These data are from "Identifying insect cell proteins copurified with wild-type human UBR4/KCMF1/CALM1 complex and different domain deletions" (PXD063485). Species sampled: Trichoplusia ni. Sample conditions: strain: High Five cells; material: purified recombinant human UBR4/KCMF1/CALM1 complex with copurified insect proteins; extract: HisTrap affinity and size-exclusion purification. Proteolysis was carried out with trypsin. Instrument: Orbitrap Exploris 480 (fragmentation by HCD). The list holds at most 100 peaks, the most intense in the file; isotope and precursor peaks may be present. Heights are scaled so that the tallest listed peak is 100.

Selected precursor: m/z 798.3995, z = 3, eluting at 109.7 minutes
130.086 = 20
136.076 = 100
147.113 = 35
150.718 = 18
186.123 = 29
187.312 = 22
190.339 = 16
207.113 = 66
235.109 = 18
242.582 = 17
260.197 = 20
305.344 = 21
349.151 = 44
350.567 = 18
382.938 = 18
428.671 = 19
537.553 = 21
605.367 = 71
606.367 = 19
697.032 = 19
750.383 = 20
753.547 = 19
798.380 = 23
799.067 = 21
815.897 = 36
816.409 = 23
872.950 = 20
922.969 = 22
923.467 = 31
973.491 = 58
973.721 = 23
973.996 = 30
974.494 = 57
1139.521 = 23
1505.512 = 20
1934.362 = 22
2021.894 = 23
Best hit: YANVTTLMSFC(+57.02)NRMVPFTLK
How sure: very likely, 90%
Next best: nothing close
Elemental formula: C107H169N27O29S3; Mass error: +1.0 ppm; Backbone bonds with an ion: 9 of 19; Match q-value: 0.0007; From protein: Uncharacterized protein LOC113502899 isoform X1 (LOC113502899, A0A7E5WI57); Position in protein: 4362-4381; Taxon: Trichoplusia ni; Precursor neutral mass: 2392.177 Da; Residues the ladder does not order: Y1-A2, T6-L7, S9-V15, P16-T18
Fragment assignments: {"147.11": "y1", "260.20": "y2", "605.37": "y5", "750.38": "y12++", "815.90": "y13++", "922.97": "y15++", "973.49": "y16++", "235.11": "b2", "349.15": "b3", "130.09": "y1-NH3", "207.11": "a2", "136.08": "imm Y", "606.37": "y5 isotope", "923.47": "y15++ isotope", "974.00": "y16++ isotope", "974.49": "y16++ 2nd isotope"}